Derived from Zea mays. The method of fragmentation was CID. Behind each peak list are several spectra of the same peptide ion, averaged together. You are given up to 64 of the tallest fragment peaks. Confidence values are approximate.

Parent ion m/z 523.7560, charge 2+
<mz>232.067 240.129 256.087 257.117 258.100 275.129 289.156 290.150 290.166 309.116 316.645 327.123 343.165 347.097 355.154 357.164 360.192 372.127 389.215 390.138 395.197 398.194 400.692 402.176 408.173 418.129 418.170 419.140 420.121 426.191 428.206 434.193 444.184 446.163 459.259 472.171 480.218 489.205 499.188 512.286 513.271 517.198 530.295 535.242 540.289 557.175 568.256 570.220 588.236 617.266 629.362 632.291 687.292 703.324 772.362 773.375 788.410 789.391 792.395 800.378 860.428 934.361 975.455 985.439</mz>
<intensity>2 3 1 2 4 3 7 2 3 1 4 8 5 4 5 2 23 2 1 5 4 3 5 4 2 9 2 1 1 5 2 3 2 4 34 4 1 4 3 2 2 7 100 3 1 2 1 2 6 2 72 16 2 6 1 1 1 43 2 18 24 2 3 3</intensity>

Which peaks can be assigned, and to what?
289.16 y(3)+ | 360.19 y(4)+ | 459.26 y(5)+ | 530.30 y(6)+ | 629.36 y(7)+ | 789.39 y(8)+ | 395.20 y(8)++ | 860.43 y(9)+ | 975.46 y(10)+ | 258.10 b(3)+ | 418.13 b(4)+ | 517.20 b(5)+ | 588.24 b(6)+ | 687.29 b(7)+ | 343.17 y(4)-NH3+ | 513.27 y(6)-NH3+ | 772.36 y(8)-NH3+ | 499.19 b(5)-H2O+ | 570.22 b(6)-H2O+ | 390.14 a(4)+ | 489.21 a(5)+ | 232.07 internal-AC[Carbamidomethyl] | 347.10 internal-DAC[Carbamidomethyl] | 402.18 internal-AC[Carbamidomethyl]VA | 446.16 internal-DAC[Carbamidomethyl]V | 419.14 b(4)+ isotope | 773.38 y(8)-NH3+ isotope

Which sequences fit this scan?
ADAC[Carbamidomethyl]VAVAGGR
Estimated confidence: 0.99
Runners-up: none close

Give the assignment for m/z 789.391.
At m/z 789.391 the ion is y(8)+, which denotes the last 8 residues (CVAVAGGR), charge 1+.

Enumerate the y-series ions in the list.
y3, y4, y5, y6, y7, y8, y9 and y10.

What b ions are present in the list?
b3, b4, b5, b6 and b7.